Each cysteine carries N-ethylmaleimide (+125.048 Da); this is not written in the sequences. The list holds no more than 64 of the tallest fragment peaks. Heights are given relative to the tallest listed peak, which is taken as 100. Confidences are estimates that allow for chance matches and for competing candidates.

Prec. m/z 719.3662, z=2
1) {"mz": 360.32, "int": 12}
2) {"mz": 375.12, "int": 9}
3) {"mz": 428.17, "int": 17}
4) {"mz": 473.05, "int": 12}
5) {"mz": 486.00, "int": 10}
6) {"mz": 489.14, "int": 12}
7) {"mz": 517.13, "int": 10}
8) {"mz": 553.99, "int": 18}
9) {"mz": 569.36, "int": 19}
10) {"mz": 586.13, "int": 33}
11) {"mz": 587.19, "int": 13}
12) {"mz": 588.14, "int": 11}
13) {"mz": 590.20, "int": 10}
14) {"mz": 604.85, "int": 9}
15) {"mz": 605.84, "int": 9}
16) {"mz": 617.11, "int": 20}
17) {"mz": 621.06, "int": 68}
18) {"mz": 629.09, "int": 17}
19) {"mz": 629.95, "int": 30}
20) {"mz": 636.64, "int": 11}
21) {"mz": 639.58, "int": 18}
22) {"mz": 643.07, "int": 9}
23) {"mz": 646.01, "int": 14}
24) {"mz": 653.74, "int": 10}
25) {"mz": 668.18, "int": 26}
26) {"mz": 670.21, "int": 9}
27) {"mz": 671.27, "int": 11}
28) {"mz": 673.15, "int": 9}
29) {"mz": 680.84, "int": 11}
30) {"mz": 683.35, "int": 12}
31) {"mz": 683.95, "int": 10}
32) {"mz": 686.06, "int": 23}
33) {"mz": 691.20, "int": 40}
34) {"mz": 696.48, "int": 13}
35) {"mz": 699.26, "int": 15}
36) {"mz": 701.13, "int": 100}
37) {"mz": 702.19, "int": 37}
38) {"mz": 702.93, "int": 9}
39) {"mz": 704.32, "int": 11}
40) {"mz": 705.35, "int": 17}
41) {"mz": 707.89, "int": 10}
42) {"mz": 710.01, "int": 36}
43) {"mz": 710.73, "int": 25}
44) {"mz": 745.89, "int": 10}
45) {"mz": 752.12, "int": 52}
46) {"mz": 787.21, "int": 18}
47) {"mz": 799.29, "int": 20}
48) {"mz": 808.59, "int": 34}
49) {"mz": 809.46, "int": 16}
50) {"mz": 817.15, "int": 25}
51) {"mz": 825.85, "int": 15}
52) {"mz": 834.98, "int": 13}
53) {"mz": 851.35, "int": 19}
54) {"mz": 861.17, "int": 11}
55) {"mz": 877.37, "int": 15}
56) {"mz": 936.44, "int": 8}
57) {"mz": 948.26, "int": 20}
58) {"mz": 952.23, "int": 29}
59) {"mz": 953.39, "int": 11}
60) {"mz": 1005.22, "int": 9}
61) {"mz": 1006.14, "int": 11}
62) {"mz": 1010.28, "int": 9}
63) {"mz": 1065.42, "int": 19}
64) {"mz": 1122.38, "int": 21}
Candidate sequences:
1. SADVLTVMPEFTK [0.90]
Mods: none; Backbone bonds with an ion: 5 of 12; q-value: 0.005; Observed mass: 1436.718 Da; Residues whose order the peaks leave open: S1-V4, P9-K13
Peak annotations:
mz,ion
486.00,b5
621.06,y5
668.18,b7-H2O
686.06,b7
710.01,precursor-H2O²⁺
752.12,y6
817.15,b8
851.35,y7
952.23,y8
953.39,y8 M+1
1065.42,y9

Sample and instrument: The digest was prepared with trypsin. Fragmentation: CID; instrument: Orbitrap Fusion Lumos. Fragments were measured at unit resolution, so match them within 0.5 m/z.